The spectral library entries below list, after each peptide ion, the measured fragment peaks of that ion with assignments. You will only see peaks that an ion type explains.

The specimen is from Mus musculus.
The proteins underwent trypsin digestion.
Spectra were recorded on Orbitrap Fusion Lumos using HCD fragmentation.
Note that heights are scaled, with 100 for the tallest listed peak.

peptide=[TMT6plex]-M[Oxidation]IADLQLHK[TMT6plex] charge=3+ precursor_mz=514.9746
230.170 59 tag ion
242.150 4 internal LQ
251.150 3 internal LH
257.171 47 y2^2
376.276 100 y1
377.206 7 b1
426.291 8 b2-CH4SO
490.290 10 b2
495.324 3 y2-H2O
497.328 8 b3-CH4SO
513.335 90 y2
561.326 4 b3
612.355 88 b4-CH4SO
626.418 26 y3
676.353 40 b4
725.439 19 b5-CH4SO
737.451 5 y4-NH3
754.475 4 y4
789.437 11 b5
853.497 20 b6-CH4SO
966.580 3 b7-CH4SO
Assignment confidence: confident, 99%